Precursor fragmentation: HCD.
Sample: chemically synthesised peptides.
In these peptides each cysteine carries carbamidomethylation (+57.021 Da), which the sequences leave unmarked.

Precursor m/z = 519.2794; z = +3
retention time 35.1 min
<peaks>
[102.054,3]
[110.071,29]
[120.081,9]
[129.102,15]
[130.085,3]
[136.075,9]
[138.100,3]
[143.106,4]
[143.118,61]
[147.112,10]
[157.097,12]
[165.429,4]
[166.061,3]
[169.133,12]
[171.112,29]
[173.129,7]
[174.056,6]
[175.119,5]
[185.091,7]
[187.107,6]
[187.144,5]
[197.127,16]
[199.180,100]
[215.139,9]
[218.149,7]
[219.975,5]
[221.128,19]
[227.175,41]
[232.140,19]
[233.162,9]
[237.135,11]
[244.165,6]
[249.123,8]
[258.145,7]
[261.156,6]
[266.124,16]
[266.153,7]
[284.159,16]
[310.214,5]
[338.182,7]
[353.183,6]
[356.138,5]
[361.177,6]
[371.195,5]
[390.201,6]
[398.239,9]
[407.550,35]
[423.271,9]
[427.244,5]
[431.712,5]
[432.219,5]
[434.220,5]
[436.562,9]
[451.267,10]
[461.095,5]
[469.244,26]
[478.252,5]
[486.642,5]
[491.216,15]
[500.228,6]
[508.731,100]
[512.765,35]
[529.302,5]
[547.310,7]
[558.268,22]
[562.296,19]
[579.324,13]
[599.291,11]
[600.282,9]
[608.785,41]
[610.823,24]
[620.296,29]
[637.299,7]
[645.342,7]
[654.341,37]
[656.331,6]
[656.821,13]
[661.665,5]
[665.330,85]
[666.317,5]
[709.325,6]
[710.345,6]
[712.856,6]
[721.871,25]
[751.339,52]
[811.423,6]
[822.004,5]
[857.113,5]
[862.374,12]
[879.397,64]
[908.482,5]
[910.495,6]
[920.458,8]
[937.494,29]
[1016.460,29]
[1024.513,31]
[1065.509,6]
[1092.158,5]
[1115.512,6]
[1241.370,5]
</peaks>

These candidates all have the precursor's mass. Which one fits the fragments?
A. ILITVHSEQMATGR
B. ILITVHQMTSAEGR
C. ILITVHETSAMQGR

B, which is ILITVHQMTSAEGR. Count of matched b and y ions: 11 for A, 15 for B and 11 for C.

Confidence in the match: 0.99
Fragment assignments: 102.054 = imm E, 110.071 = imm H, 175.119 = y(1), 187.144 = int IT-CO, 197.127 = int IT-H2O, 199.180 = a(2), 215.139 = int IT, 227.175 = b(2), 232.140 = y(2), 237.135 = int VH, 266.124 = int HQ, 338.182 = int TVH, 361.177 = y(3), 432.219 = y(4), 451.267 = int ITVH, 508.731 = y(9)++, 558.268 = y(10)++, 600.282 = y(11)-NH3++, 608.785 = y(11)++, 620.296 = y(6), 654.341 = b(12)-NH3++, 656.331 = y(12)-H2O++, 656.821 = y(12)-NH3++, 665.330 = y(12)++, 721.871 = y(13)++, 751.339 = y(7), 862.374 = y(8)-NH3, 879.397 = y(8), 1016.460 = y(9), 1115.512 = y(10)